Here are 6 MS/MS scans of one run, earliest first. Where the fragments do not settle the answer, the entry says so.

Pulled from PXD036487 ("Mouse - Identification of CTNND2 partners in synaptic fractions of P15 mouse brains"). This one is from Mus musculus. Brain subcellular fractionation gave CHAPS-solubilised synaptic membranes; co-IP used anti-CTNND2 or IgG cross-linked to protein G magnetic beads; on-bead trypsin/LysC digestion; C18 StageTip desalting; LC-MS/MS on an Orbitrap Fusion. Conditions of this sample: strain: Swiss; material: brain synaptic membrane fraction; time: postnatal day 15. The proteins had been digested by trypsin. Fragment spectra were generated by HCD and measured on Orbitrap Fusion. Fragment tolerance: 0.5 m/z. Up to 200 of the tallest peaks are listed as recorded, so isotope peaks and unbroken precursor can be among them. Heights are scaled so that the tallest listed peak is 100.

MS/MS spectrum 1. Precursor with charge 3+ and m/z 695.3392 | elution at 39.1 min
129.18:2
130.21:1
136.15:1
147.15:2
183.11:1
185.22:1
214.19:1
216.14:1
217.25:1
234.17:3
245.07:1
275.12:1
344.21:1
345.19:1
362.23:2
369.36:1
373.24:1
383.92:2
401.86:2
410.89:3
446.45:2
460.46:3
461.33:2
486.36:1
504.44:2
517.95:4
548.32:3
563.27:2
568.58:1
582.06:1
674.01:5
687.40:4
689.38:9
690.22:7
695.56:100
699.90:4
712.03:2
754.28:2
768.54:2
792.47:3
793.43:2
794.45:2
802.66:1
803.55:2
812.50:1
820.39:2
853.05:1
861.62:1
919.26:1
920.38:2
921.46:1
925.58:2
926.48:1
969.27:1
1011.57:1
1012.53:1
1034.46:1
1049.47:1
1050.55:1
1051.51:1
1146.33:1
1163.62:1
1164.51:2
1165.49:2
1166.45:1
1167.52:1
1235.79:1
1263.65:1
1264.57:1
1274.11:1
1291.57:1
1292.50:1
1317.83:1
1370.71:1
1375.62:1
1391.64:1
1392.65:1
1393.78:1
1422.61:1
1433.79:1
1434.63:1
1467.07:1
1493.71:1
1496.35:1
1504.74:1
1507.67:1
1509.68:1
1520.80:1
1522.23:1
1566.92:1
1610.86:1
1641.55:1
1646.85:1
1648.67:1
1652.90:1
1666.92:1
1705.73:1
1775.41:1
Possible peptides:
- GRMSMKEVDEQMLSVQSK via the M+1 peak (99%)
Elemental formula: C84H147N25O30S3
Matched intensity: 30%
Neutral mass: 2082.996 Da (M+1 peak)
Annotated peaks: 129.18: y1-H2O; 147.15: y1; 214.19: b2; 216.14: y2-H2O; 234.17: y2; 344.21: y3-H2O; 345.19: b3; 362.23: y3; 410.89: b7²⁺; 460.46: b8²⁺; 461.33: y4; 517.95: b9²⁺; 548.32: y5; 563.27: b5; 689.38: precursor-H2O³⁺; 712.03: b12²⁺; 768.54: b13²⁺; 792.47: y7; 793.43: y7 13C; 820.39: b7; 861.62: b15²⁺; 920.38: y8; 921.46: y8 13C; 925.58: b16²⁺; 969.27: b17²⁺; 1034.46: b9; 1049.47: y9; 1163.62: b10; 1164.51: y10; 1165.49: y10 13C; 1263.65: y11; 1264.57: y11 13C; 1291.57: b11; 1292.50: b11 13C; 1392.65: y12; 1393.78: y12 13C; 1422.61: b12; 1520.80: y13

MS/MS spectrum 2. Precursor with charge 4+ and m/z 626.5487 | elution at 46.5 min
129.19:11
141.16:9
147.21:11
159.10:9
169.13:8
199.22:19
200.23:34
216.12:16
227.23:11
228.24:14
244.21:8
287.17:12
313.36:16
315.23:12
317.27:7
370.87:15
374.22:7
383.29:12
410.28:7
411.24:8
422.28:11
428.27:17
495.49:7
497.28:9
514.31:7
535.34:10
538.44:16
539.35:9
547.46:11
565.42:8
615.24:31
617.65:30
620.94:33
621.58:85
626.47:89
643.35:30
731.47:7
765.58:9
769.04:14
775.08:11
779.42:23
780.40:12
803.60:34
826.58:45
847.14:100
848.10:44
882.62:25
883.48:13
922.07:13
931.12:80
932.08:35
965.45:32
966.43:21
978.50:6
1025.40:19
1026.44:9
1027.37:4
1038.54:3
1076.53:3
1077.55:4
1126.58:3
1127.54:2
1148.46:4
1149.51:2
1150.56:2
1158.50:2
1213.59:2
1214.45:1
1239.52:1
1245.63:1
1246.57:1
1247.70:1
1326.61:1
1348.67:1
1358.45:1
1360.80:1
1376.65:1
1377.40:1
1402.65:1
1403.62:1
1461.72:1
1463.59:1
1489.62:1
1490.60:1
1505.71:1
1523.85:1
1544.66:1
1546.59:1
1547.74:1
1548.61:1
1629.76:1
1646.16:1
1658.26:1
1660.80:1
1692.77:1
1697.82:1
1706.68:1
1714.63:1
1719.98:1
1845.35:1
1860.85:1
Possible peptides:
- QN(+0.98)AISQPASGSTFSHHSMVSMLGK (75%)
- Q(+0.98)NAISQPASGSTFSHHSMVSMLGK (20%)
Neutral mass: 2502.166 Da
Annotated peaks for the first candidate: 129.19: y1-H2O; 147.21: y1; 159.10: y3²⁺; 216.12: a2; 244.21: b2; 287.17: a3; 315.23: b3; 317.27: y3; 370.87: b7²⁺; 383.29: y7²⁺; 410.28: b4-H2O; 411.24: b4-NH3; 428.27: b4; 495.49: y9²⁺; 497.28: b5-H2O; 535.34: y5; 615.24: y18-H2O³⁺ or a6; 620.94: y18³⁺; 643.35: b6; 731.47: y13²⁺; 765.58: y7; 775.08: y14²⁺; 803.60: y15²⁺; 826.58: b16²⁺; 847.14: y16²⁺; 882.62: y17²⁺; 922.07: y18-H2O²⁺; 931.12: y18²⁺; 1025.40: b11-NH3; 1026.44: b11-NH3 13C; 1038.54: y20²⁺; 1126.58: y10; 1127.54: y10 13C; 1213.59: y11; 1214.45: y11 13C; 1461.72: y13; 1692.77: y16; 1860.85: y18

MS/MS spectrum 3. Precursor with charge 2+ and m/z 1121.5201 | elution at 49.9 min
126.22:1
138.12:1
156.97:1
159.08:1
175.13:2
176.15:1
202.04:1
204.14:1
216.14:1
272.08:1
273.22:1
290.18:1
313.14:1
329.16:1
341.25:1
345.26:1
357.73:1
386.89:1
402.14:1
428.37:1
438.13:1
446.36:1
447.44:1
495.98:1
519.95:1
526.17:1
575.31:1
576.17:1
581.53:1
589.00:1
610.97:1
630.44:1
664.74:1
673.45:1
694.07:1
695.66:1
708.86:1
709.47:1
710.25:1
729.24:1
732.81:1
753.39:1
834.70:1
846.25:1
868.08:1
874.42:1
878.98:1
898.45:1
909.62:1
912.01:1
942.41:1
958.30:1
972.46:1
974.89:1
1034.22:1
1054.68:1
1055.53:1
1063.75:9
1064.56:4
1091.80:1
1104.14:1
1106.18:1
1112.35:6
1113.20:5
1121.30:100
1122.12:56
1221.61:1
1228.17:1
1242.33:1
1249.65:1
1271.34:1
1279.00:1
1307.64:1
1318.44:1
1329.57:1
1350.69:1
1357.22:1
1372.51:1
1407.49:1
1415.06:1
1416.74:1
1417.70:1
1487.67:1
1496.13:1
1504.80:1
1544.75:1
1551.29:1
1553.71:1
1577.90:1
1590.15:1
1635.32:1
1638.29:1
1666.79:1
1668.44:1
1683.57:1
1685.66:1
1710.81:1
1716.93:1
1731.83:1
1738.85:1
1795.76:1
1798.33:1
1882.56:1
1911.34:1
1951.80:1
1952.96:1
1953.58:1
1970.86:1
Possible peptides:
- DGWSQYHFVASSSTIERDR via the M+1 peak (99%)
Elemental formula: C97H141N29O33
Matched intensity: 10%
Neutral mass: 2241.026 Da (M+1 peak)
Annotated peaks: 159.08: imm(W); 175.13: y1; 709.47: a6; 846.25: a7; 874.42: b7; 1034.22: b18²⁺; 1054.68: y18-H2O²⁺; 1063.75: y18²⁺; 1112.35: precursor-H2O²⁺; 1350.69: y12-NH3

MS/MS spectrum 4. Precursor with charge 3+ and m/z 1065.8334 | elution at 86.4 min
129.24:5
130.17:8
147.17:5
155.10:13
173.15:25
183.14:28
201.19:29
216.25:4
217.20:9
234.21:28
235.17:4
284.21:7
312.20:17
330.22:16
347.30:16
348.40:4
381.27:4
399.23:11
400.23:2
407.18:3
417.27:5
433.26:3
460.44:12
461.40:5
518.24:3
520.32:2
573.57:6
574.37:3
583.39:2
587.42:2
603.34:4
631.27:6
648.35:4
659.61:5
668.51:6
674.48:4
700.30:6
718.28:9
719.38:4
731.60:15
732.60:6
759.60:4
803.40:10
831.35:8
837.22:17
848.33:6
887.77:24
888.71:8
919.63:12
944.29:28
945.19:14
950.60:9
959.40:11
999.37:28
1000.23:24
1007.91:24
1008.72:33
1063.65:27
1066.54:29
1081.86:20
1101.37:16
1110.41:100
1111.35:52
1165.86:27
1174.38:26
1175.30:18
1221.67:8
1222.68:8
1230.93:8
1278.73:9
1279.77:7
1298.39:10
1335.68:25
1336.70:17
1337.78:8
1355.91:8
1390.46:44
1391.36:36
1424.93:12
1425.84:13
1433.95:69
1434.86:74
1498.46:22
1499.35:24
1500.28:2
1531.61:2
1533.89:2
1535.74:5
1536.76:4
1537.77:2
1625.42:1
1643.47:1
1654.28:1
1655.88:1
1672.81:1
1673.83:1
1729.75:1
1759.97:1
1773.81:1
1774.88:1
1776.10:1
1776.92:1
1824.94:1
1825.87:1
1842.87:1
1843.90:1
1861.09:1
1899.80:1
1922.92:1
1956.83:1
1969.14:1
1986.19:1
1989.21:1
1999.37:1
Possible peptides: no reliable match
Neutral mass: 3194.478 Da

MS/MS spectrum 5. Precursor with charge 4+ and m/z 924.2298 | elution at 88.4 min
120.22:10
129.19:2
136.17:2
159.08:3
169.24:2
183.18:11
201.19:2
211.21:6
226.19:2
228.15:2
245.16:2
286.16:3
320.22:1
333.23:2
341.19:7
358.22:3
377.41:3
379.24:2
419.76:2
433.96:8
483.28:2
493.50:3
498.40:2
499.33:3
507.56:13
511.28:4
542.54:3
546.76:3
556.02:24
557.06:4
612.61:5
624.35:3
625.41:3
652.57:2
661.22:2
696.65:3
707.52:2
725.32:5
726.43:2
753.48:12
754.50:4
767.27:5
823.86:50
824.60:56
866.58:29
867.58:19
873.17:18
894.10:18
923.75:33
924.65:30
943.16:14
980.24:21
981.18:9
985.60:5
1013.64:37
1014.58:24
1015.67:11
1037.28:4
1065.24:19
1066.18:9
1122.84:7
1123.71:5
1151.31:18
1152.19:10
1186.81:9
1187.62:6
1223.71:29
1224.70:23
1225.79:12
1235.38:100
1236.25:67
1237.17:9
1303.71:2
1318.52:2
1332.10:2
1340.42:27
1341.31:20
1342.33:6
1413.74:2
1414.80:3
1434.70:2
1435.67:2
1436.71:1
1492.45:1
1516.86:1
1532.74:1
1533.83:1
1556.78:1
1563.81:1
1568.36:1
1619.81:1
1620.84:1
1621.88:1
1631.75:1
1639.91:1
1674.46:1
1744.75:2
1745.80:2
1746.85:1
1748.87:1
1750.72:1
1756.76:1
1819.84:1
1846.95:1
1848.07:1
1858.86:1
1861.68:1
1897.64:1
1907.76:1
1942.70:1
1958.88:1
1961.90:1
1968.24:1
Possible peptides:
- ERPISLGIFPLPAGDGLLTPDTQKGGETPGSEQWK via the M+2 peak (85%)
- ERPISLGIFPLPAGDGLLTPDTQ(+0.98)KGGETPGSEQWK via the M+1 peak (10%)
Elemental formula: C165H259N43O53
Matched intensity: 62%
Neutral mass: 3692.890 Da (M+2 peak)
Annotated peaks for the first candidate: 120.22: imm(F); 159.08: imm(W); 183.18: b3-H2O²⁺; 286.16: b2; 377.41: b7²⁺; 433.96: b8²⁺; 507.56: b9²⁺; 556.02: b10²⁺; 612.61: b11²⁺; 661.22: b12²⁺; 753.48: b7; 754.50: b7 13C; 823.86: y24³⁺; 824.60: y15²⁺; 866.58: b8; 873.17: y16²⁺; 894.10: y26³⁺; 943.16: y27³⁺; 980.24: y18²⁺; 985.60: a9; 1013.64: b9; 1014.58: b9 13C; 1065.24: y20²⁺; 1151.31: y22²⁺; 1186.81: y23²⁺; 1223.71: b11; 1224.70: b11 13C; 1235.38: y24²⁺; 1340.42: y26²⁺; 1414.80: y13-NH3

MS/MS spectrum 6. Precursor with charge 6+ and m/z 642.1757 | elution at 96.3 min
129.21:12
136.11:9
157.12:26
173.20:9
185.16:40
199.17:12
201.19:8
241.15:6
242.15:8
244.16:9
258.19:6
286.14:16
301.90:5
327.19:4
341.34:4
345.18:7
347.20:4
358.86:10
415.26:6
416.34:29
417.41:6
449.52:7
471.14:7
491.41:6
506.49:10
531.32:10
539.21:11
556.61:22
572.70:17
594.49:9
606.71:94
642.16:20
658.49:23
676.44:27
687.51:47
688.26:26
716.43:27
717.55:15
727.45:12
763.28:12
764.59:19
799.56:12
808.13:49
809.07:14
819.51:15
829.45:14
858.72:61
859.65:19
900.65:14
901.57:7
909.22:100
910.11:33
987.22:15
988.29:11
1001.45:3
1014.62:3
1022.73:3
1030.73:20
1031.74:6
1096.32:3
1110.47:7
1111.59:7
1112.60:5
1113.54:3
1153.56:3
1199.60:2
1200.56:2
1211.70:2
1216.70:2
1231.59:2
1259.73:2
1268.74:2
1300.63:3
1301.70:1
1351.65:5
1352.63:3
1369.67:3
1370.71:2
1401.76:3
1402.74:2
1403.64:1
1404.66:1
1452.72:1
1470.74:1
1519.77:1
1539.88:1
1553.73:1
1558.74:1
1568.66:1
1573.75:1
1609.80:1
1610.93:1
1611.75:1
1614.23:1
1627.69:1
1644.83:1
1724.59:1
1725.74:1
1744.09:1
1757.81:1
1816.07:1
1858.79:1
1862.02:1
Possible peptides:
- LATPTYGDLNHLVSATMSGVTTSLRFPGQLNADLRK via the M+3 peak (90%)
Elemental formula: C168H274N48O53S
Matched intensity: 56%
Neutral mass: 3847.011 Da (M+3 peak)
Annotated peaks: 129.21: y1-H2O; 136.11: imm(Y); 157.12: a2; 185.16: b2; 258.19: a3; 286.14: b3; 301.90: y5²⁺; 358.86: y6²⁺; 415.26: y7²⁺; 416.34: y3; 417.41: y3 13C; 531.32: y4; 556.61: y10²⁺; 658.49: y18³⁺; 676.44: a7; 687.51: y19³⁺; 716.43: y6; 717.55: y6 13C; 764.59: y13²⁺; 808.13: y14²⁺; 819.51: b8; 829.45: y7; 858.72: y15²⁺; 909.22: y16²⁺; 987.22: y18²⁺; 1014.62: y9; 1030.73: y19²⁺; 1096.32: y20²⁺